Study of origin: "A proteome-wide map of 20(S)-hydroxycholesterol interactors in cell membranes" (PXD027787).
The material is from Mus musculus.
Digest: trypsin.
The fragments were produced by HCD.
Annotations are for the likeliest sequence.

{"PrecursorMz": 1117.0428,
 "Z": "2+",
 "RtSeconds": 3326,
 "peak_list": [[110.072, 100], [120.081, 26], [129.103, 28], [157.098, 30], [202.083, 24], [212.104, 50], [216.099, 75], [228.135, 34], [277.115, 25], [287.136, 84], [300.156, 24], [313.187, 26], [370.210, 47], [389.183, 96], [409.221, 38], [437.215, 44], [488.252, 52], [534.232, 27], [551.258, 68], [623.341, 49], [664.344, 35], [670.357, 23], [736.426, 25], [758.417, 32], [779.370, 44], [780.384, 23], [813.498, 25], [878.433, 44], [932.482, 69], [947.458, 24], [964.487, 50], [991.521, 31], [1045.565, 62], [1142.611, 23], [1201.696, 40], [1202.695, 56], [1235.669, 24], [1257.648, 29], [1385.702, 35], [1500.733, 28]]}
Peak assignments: 623.341 y(5), 736.426 y(6) +I, 1142.611 y(10), 1257.648 y(11) +D, 1385.702 y(13) +GA, 1500.733 y(14) +D, 216.099 b(2) +SQ, 287.136 b(3) +A, 129.103 y(1)-H2O, 300.156 ALD internal, 313.187 QAL internal, 120.081 Imm-F
Potential peptides:
#1 SQALDAFDGADYTAAITFLDK: high
Modified residues: none
Formula: C100H149N23O35
Explained intensity: 27%
Bonds covered: 8 of 20
Taxon: Mus musculus
Precursor neutral mass: 2232.071 Da